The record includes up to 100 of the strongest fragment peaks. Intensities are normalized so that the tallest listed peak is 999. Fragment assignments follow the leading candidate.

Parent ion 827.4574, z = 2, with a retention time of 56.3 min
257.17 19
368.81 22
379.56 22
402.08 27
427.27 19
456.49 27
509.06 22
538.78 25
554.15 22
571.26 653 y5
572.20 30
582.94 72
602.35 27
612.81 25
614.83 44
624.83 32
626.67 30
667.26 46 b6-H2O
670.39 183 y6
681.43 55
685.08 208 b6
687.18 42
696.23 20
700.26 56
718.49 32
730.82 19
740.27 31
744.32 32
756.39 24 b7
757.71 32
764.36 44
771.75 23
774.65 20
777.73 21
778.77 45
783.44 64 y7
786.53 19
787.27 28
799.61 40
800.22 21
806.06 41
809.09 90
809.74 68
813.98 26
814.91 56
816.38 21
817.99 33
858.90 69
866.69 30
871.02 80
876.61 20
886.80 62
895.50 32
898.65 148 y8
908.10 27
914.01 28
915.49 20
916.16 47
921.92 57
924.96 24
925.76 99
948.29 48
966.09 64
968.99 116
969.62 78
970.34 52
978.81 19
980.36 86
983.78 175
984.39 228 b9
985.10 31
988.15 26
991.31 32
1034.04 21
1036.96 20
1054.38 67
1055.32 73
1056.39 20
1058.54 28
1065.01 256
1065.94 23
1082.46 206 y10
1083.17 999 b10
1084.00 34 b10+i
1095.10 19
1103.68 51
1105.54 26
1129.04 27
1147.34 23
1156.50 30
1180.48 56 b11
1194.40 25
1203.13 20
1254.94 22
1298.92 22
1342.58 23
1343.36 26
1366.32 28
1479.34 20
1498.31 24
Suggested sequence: TLDELIADIVPADIR
Certainty: 0.99
PTMs: none
Molecular formula: C73H124N18O25
Precursor error: +1.1 ppm
Intensity explained: 44%
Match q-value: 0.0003
Source protein: Glycine dehydrogenase (decarboxylating) (gcvP, B2UNH4)
Protein positions: 30-44
Species: Akkermansia muciniphila

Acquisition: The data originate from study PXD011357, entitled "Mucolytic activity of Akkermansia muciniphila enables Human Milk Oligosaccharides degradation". Taxonomy: Akkermansia muciniphila ATCC BAA-835. The sample: strain: Muc T (ATCC BAA-835); material: cells; genotype: wild type; medium: basal medium with 0.5% purified mucin; time: 15 h. Protein digestion was performed with trypsin. Instrument: LTQ Orbitrap (fragmentation by CID). MS2 resolution: low (0.5 m/z tolerance).